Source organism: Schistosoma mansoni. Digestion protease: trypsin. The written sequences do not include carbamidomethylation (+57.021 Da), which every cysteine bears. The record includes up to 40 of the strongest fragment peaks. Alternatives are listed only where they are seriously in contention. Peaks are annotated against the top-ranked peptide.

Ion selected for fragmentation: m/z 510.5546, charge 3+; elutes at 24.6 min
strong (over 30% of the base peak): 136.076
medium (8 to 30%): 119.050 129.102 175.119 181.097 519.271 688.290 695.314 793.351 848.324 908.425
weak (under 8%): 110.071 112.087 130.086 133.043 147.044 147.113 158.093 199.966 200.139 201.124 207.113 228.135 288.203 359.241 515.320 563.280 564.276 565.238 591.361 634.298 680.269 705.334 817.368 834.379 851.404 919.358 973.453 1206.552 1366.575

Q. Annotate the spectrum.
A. y1 +R at 175.119, y2 +I at 288.203, y3 +A at 359.241, y4 +C at 519.271, y5 +D at 634.298, y6 +A at 705.334, y7 +E at 834.379, y10 +TDR at 1206.552, y11 +C at 1366.575, y1-NH3 at 158.093, y8-NH3 at 973.453, imm R-NH3 at 112.087, imm C(cam) at 133.043, imm Y at 136.076

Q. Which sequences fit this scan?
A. YCTDREADCAIR, confident

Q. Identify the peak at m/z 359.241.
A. m/z: 359.241 | Ion: y3 | Description: the last 3 residues (AIR), charge 1+

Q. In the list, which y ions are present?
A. y1, y2, y3, y4, y5, y6, y7, y10 and y11.

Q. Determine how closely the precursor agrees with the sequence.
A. Error in ppm: +1.4 (calculated m/z 510.5539).